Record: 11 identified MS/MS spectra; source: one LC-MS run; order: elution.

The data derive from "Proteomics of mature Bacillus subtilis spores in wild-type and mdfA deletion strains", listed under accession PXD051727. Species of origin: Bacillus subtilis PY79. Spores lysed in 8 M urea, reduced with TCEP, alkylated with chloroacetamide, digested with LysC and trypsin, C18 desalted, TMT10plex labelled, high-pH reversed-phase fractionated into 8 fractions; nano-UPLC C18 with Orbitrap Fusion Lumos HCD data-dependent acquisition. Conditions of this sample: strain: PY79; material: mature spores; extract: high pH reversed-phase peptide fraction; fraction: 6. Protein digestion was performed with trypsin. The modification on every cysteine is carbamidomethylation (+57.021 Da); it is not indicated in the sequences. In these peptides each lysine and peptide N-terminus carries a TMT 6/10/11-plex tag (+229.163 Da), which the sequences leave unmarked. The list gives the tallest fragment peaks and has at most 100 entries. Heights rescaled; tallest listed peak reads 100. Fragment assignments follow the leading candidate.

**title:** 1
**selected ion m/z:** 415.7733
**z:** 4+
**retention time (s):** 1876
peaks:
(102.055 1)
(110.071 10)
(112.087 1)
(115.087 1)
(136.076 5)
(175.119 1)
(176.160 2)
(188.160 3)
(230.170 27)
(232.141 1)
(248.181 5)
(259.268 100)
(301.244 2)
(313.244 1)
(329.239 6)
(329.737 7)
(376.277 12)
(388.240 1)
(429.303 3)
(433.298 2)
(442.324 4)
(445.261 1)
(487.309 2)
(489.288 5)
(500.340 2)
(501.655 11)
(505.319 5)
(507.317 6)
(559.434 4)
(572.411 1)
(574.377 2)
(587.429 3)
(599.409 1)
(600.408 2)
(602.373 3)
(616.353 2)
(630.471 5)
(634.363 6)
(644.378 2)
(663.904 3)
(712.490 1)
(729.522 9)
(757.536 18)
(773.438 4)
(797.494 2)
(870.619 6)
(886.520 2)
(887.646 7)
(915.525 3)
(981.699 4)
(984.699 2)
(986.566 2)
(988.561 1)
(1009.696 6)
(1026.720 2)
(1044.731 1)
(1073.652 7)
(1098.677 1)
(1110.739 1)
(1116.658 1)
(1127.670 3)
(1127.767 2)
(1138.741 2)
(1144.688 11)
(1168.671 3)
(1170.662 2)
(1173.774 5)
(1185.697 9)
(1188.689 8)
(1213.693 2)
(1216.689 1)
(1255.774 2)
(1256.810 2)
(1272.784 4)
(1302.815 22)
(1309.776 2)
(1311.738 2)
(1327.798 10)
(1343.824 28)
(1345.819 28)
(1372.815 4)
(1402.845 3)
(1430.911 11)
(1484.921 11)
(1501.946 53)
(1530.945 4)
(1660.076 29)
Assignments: {"376.277": "y1 +K", "505.319": "y2 +E", "634.363": "y3 +E", "1073.652": "y7", "587.429": "b1 +K", "329.737": "b2 2+ +A", "757.536": "b3 +V", "870.619": "b4 +L", "1026.720": "b5 +R", "487.309": "y2-H2O", "616.353": "y3-H2O", "773.438": "y4-NH3", "886.520": "y5-NH3", "1009.696": "b5-NH3", "1138.741": "b6-NH3", "559.434": "a1", "630.471": "a2", "1660.076": "precursor", "102.055": "imm(E)", "112.087": "imm(R-NH3)", "230.170": "cleaved tag"}
Best hit: KAVLREEK
How sure: 0.99
Explained intensity: 25%
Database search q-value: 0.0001
Order not shown by the fragments: none

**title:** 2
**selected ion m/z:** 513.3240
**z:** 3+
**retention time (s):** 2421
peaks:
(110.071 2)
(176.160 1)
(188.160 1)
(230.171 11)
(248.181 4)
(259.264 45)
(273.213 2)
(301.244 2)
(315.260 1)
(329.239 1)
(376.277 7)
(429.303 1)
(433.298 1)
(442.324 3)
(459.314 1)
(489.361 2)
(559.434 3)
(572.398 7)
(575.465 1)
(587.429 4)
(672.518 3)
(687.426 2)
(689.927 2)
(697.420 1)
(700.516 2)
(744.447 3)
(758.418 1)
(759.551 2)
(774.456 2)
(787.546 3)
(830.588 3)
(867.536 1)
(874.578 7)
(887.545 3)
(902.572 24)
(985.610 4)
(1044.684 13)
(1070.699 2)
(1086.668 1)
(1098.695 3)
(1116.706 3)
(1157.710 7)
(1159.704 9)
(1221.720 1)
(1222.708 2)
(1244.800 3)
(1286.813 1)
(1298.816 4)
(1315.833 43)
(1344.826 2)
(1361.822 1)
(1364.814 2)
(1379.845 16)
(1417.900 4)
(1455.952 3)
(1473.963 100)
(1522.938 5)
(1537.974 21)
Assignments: {"376.277": "y1 +K", "489.361": "y2 +I", "587.429": "b1 +K", "700.516": "b2 +L", "787.546": "b3 +S", "902.572": "b4 +D", "572.398": "y3-CH4SO", "687.426": "y4-CH4SO", "774.456": "y5-CH4SO", "887.545": "y6-CH4SO", "985.610": "b5-CH4SO", "1098.695": "b6-CH4SO", "559.434": "a1", "672.518": "a2", "759.551": "a3", "874.578": "a4", "230.171": "cleaved tag"}
Best hit: KLSDM(+15.99)IK
How sure: 0.90
Explained intensity: 21%
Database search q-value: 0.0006
Order not shown by the fragments: none

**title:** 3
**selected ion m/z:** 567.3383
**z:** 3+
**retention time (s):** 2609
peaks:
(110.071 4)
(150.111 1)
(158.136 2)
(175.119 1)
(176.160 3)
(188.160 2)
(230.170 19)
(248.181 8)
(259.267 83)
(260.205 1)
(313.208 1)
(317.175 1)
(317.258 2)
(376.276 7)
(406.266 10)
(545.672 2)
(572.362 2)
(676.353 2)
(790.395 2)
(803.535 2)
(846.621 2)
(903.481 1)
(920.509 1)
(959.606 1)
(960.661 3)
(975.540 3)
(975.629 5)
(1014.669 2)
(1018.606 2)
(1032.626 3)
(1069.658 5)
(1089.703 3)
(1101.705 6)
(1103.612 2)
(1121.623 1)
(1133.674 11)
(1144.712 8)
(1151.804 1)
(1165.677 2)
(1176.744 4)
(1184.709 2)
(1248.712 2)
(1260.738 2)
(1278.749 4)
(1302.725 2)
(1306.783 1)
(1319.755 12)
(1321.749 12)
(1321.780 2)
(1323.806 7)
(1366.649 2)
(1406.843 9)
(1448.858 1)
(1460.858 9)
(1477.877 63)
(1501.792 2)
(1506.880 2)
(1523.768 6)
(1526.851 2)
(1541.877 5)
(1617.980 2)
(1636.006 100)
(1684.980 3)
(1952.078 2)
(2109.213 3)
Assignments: {"376.276": "y1 +K", "846.621": "y3 +LK", "960.661": "y4 +N", "1089.703": "y5 +E", "1176.744": "y6 +S", "1323.806": "y7 +F", "1306.783": "y7-NH3", "676.353": "b4-CH4SO", "790.395": "b5-CH4SO", "903.481": "b6-CH4SO", "1260.738": "b7-CH4SO", "230.170": "cleaved tag"}
Best hit: M(+15.99)FSENLKK
How sure: 0.90
Explained intensity: 11%
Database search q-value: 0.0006
Order not shown by the fragments: L6-K7

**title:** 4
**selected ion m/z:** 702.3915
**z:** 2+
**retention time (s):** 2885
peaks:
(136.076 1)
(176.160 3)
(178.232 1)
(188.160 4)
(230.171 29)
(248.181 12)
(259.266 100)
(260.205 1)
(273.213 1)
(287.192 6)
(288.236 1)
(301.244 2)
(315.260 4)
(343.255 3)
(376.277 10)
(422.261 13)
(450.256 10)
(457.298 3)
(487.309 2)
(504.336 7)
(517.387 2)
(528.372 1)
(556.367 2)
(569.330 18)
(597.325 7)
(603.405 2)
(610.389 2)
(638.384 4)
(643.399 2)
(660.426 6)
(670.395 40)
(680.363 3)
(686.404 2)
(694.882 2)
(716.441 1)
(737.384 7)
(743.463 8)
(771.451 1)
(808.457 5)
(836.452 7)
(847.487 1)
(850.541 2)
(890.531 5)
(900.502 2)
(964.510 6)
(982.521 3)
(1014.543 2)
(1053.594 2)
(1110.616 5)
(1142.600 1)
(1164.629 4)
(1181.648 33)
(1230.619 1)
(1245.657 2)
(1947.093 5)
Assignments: {"376.277": "y1 +K", "504.336": "y2 +Q", "603.405": "y3 +V", "660.426": "y4 +G", "287.192": "b1 +G", "450.256": "b2 +Y", "597.325": "b3 +F", "487.309": "y2-NH3", "643.399": "y4-NH3", "743.463": "y5-CH4SO", "890.531": "y6-CH4SO", "1053.594": "y7-CH4SO", "680.363": "b4-CH4SO", "737.384": "b5-CH4SO", "836.452": "b6-CH4SO", "964.510": "b7-CH4SO", "422.261": "a2", "569.330": "a3", "670.395": "precursor-CH4SO 2+", "136.076": "imm(Y)", "230.171": "cleaved tag"}
Best hit: GYFM(+15.99)GVQK
How sure: 0.99
Explained intensity: 46%
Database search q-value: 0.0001
Order not shown by the fragments: none

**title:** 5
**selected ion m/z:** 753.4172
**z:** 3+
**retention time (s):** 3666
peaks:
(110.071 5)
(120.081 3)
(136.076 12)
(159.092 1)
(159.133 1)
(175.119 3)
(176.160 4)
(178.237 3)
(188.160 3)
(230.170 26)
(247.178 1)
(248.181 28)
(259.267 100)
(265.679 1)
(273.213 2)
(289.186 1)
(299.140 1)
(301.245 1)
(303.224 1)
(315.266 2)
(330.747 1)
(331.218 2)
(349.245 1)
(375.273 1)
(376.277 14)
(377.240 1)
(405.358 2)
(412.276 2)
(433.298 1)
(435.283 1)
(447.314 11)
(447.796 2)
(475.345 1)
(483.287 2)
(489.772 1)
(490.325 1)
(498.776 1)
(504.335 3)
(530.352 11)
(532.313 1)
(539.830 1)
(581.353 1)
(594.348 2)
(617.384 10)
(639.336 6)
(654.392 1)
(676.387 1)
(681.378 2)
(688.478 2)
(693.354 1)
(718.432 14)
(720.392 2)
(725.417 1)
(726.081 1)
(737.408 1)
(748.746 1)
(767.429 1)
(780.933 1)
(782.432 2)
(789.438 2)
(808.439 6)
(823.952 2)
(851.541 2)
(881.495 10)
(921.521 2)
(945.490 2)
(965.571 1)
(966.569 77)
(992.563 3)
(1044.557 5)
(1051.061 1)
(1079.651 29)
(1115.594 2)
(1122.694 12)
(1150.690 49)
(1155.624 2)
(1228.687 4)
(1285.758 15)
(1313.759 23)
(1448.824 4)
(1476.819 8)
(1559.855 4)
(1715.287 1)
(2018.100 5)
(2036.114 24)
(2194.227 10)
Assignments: {"376.277": "y1 +K", "447.314": "y2 +A", "594.348": "y3 +M(+15.99)", "681.378": "y4 +S", "782.432": "y5 +T", "945.490": "y6 +Y", "331.218": "b1 +T", "688.478": "b2 +K", "851.541": "b3 +Y", "966.569": "b4 +D", "1079.651": "b5 +L", "1150.690": "b6 +A", "1313.759": "b7 +Y", "1476.819": "b8 +Y", "789.438": "b9 2+ +T", "530.352": "y3-CH4SO", "617.384": "y4-CH4SO", "718.432": "y5-CH4SO", "881.495": "y6-CH4SO", "1044.557": "y7-CH4SO", "1115.594": "y8-CH4SO", "1228.687": "y9-CH4SO", "1559.855": "b9-H2O", "823.952": "b10-H2O 2+", "303.224": "a1", "1122.694": "a6", "1285.758": "a7", "1448.824": "a8", "136.076": "imm(Y)", "230.170": "cleaved tag"}
Best hit: TKYDLAYYTSM(+15.99)AK
How sure: 0.99
Explained intensity: 58%
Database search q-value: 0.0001
Order not shown by the fragments: none

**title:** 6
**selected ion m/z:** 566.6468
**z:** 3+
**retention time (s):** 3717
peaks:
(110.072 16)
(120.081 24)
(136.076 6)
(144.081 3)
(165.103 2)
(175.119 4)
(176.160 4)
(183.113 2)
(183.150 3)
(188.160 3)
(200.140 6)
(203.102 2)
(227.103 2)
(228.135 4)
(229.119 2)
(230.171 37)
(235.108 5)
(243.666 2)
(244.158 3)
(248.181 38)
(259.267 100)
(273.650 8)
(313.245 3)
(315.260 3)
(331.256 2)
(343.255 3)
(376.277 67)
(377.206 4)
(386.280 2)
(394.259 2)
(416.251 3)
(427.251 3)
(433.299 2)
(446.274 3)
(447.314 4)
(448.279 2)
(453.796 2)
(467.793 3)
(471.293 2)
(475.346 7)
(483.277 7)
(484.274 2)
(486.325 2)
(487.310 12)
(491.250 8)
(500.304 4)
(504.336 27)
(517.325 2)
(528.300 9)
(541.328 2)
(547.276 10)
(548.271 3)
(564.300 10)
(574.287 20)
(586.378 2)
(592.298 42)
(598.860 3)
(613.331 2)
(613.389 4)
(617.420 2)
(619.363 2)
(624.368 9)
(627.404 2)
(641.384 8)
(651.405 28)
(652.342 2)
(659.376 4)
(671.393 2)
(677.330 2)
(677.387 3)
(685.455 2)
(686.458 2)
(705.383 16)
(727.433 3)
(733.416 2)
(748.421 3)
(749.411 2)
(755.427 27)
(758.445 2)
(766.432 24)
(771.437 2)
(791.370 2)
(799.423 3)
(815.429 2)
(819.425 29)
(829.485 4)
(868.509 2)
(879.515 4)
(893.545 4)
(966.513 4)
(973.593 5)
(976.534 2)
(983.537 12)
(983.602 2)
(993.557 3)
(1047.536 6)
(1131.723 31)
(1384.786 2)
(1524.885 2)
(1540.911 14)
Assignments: {"376.277": "y1 +K", "504.336": "y2 +Q", "651.405": "y3 +F", "766.432": "y4 +D", "879.515": "y5 +I", "993.557": "y6 +N", "377.206": "b1 +M(+15.99)", "491.250": "b2 +N", "592.298": "b3 +T", "705.383": "b4 +L", "819.425": "b5 +N", "1047.536": "b7 +ID", "486.325": "y2-H2O", "487.310": "y2-NH3", "244.158": "y2-NH3 2+", "748.421": "y4-H2O", "749.411": "y4-NH3", "976.534": "y6-NH3", "427.251": "b2-CH4SO", "528.300": "b3-CH4SO", "574.287": "b3-H2O", "641.384": "b4-CH4SO", "755.427": "b5-CH4SO", "868.509": "b6-CH4SO", "983.537": "b7-CH4SO", "564.300": "a3", "677.387": "a4", "120.081": "imm(F)", "230.171": "cleaved tag"}
Best hit: M(+15.99)NTLNIDFQK
How sure: 0.99
Explained intensity: 52%
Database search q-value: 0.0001
Order not shown by the fragments: none

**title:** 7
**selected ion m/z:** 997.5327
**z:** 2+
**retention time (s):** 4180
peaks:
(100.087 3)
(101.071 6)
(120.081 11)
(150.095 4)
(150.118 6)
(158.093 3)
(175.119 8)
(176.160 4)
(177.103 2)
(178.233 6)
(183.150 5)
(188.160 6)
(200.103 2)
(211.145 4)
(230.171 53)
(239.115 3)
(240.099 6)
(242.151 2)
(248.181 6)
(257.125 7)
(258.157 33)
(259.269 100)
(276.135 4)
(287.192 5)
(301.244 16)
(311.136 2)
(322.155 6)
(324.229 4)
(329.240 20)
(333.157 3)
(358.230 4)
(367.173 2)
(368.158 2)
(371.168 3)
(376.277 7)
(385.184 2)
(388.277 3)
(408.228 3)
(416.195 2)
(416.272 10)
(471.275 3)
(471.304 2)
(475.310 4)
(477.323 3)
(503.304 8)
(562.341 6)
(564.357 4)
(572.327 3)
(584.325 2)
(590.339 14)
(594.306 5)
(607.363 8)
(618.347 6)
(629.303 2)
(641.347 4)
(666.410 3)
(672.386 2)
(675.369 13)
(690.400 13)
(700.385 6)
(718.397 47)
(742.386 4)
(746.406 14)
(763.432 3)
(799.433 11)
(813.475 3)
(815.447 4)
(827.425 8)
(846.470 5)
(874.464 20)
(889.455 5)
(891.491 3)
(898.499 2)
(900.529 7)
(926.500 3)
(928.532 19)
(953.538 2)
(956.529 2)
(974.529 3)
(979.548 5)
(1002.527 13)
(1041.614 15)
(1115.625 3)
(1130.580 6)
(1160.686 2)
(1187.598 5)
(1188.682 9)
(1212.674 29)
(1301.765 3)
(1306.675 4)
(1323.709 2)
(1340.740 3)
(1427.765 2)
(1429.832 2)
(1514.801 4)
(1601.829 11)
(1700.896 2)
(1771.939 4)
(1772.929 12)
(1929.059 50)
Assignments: {"175.119": "y1 +R", "322.155": "y2 +M(+15.99)", "329.240": "b1 +V", "416.272": "b2 +S", "503.304": "b3 +S", "590.339": "b4 +S", "718.397": "b5 +Q", "815.447": "b6 +P", "928.532": "b7 +I", "1041.614": "b8 +L", "1188.682": "b9 +F", "1301.765": "b10 +L", "1429.832": "b11 +Q", "158.093": "y1-NH3", "258.157": "y2-CH4SO", "629.303": "y5-CH4SO", "742.386": "y6-CH4SO", "889.455": "y7-CH4SO", "1115.625": "y9-CH4SO", "1212.674": "y10-CH4SO", "1340.740": "y11-CH4SO", "1427.765": "y12-CH4SO", "1514.801": "y13-CH4SO", "1601.829": "y14-CH4SO", "572.327": "b4-H2O", "700.385": "b5-H2O", "301.244": "a1", "388.277": "a2", "475.310": "a3", "562.341": "a4", "690.400": "a5", "1160.686": "a9", "324.229": "int PIL", "101.071": "imm(Q)", "120.081": "imm(F)", "230.171": "cleaved tag"}
Best hit: VSSSQPILFLQQDM(+15.99)R
How sure: 0.99
Explained intensity: 46%
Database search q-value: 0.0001
Order not shown by the fragments: Q12-D13

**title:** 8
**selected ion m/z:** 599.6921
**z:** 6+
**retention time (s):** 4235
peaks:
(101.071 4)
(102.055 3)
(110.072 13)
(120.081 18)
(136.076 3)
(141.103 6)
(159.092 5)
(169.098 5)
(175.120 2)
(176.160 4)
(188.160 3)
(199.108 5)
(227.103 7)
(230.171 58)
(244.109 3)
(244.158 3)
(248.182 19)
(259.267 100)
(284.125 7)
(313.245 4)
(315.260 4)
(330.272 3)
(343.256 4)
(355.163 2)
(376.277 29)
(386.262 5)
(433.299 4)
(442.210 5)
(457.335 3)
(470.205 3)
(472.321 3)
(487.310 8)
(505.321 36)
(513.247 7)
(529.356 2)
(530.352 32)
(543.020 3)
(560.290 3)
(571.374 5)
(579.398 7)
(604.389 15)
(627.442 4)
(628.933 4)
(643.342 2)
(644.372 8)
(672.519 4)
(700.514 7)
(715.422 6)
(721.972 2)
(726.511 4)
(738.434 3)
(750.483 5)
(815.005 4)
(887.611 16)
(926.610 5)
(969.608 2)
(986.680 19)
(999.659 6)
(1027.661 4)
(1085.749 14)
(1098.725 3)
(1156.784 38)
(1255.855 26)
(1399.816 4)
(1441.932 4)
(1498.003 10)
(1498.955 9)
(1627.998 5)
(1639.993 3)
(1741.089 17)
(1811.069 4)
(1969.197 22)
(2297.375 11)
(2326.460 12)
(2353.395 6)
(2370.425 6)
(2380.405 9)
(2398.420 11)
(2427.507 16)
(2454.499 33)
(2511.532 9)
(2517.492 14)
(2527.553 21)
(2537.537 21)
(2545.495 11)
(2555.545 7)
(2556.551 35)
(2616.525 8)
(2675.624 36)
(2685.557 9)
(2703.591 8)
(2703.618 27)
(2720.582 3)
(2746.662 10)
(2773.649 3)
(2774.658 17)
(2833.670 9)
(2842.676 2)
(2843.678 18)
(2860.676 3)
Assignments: {"376.277": "y1 +K", "505.321": "y2 +E", "604.389": "y3 +V", "343.256": "b1 +I", "700.514": "b2 +K", "926.610": "b4 +PE", "1027.661": "b5 +T", "1498.003": "b7 +LK", "543.020": "b8 3+ +E", "1741.089": "b9 +N", "1969.197": "b11 +LD", "2326.460": "b12 +K", "2556.551": "b14 +ET", "2703.618": "b15 +F", "2774.658": "b16 +A", "487.310": "y2-H2O", "244.158": "y2-H2O 2+", "715.422": "y4-NH3", "2843.678": "b17-H2O", "315.260": "a1", "672.519": "a2", "999.659": "a5", "2675.624": "a15", "2746.662": "a16", "101.071": "imm(Q)", "102.055": "imm(E)", "120.081": "imm(F)", "230.171": "cleaved tag"}
Best hit: IKPETLKENLDKETFASQVEK
How sure: 0.99
Explained intensity: 39%
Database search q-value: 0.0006
Order not shown by the fragments: P3-E4, L6-K7, L10-D11, E13-T14, S17-Q18

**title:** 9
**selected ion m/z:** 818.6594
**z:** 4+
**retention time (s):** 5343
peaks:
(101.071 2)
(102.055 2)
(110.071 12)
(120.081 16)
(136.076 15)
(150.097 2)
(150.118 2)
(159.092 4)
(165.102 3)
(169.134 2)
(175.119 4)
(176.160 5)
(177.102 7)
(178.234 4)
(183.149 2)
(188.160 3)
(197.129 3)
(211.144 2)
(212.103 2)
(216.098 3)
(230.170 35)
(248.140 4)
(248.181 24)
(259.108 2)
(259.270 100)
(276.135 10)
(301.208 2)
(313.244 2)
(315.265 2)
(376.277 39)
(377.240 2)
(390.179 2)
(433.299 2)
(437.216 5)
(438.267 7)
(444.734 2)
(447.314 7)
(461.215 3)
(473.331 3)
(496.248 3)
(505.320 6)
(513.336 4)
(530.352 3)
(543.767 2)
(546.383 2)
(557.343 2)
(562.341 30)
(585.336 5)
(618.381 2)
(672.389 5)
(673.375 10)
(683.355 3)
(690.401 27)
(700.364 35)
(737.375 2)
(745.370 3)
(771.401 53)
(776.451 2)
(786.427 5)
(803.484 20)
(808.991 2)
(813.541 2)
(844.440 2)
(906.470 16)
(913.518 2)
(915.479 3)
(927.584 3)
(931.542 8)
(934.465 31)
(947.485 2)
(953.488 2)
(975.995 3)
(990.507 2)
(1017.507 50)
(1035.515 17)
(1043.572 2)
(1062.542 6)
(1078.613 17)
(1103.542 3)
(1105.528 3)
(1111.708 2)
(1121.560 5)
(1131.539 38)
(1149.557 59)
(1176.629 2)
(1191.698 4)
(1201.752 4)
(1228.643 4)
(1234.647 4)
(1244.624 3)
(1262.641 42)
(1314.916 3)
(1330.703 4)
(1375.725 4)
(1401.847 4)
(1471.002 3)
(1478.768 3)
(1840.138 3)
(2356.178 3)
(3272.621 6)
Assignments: {"376.277": "y1 +K", "618.381": "y3 +NQ", "745.370": "b6", "844.440": "b7 +V", "915.479": "b8 +A", "1228.643": "b11 +IAE", "683.355": "b12 2+ +H", "947.485": "b18 2+", "975.995": "b19 2+ +G", "101.071": "imm(Q)", "102.055": "imm(E)", "110.071": "imm(H)", "120.081": "imm(F)", "136.076": "imm(Y)", "230.170": "cleaved tag"}
Best hit: SGNDAAVAIAEHVGGSLDGFVYM(+15.99)M(+15.99)NQK
How sure: 0.90
Explained intensity: 15%
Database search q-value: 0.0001
Order not shown by the fragments: S1-A6, I9-E11, V13-D18, F20-M24, N25-Q26
Looks chimeric with: AHFDAYTNLIFQIQGEK, 3+, precursor 818.45. Ions: b2 438.267, y2 505.320, y3 562.341, b3 585.336, y4 690.401, b4 700.364, b5 771.401, y5 803.484, y6 931.542, b6 934.465, b7 1035.515, y7 1078.613, b8 1149.557, y8 1191.698, b9 1262.641, b10 1375.725

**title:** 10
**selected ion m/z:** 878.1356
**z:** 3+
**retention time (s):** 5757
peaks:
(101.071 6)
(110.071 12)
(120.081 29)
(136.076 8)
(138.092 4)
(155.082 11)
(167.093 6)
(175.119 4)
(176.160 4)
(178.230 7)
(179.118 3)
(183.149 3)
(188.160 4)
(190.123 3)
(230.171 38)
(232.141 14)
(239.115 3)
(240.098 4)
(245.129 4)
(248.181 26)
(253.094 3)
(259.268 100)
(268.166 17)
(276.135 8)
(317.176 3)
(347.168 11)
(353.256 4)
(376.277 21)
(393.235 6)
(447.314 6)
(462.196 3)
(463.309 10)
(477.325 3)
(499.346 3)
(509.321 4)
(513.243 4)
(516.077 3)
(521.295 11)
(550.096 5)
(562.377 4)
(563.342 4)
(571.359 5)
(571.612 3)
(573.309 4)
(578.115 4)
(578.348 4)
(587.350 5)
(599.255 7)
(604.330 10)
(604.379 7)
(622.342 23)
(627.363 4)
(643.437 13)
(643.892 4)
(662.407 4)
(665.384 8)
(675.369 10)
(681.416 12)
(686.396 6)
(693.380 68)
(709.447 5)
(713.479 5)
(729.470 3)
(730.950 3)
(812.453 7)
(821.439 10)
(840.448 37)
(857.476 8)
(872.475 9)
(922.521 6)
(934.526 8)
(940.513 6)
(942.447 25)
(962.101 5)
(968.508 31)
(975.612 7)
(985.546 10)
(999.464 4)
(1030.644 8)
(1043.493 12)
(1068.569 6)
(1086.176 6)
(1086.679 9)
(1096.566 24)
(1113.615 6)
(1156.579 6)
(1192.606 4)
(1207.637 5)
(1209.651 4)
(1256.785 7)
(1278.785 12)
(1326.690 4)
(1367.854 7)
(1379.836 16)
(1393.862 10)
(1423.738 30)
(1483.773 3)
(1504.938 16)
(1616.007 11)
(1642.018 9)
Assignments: {"175.119": "y1 +R", "232.141": "y2 +G", "347.168": "y3 +D", "462.196": "y4 +D", "599.255": "y5 +H", "942.447": "y8 +PFV", "1043.493": "y9 +T", "1156.579": "y10 +I", "1326.690": "y12 +GL", "1423.738": "y13 +P", "393.235": "b1 +Y", "521.295": "b2 +Q", "622.342": "b3 +T", "693.380": "b4 +A", "840.448": "b5 +F", "968.508": "b6 +Q", "1096.566": "b7 +Q", "1209.651": "b8 +I", "513.243": "y9-H2O 2+", "604.330": "b3-H2O", "675.369": "b4-H2O", "665.384": "a4", "812.453": "a5", "940.513": "a6", "1068.569": "a7", "268.166": "int IPG", "101.071": "imm(Q)", "110.071": "imm(H)", "120.081": "imm(F)", "136.076": "imm(Y)", "230.171": "cleaved tag"}
Best hit: YQTAFQQIPGLITPFVHDDGR
How sure: 0.90
Explained intensity: 47%
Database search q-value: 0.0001
Order not shown by the fragments: G10-L11, P14-V16

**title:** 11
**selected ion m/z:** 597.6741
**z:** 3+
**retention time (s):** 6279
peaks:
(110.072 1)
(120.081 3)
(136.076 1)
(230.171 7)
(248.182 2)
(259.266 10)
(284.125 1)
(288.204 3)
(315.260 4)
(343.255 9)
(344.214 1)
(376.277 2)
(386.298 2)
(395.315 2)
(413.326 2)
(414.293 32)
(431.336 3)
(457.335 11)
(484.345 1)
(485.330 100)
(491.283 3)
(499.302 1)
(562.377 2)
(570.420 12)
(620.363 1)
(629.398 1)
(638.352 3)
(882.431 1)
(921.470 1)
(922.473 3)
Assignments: {"288.204": "y2 +LR", "629.398": "y5 +LID", "344.214": "b1 +N", "491.283": "b2 +F", "638.352": "b3 +F", "921.470": "b6 +PAD", "120.081": "imm(F)", "230.171": "cleaved tag"}
Best hit: NFFPADLQLIDLR
How sure: 0.90
Explained intensity: 10%
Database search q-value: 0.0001
Order not shown by the fragments: P4-D6, L7-Q8, L9-D11, L12-R13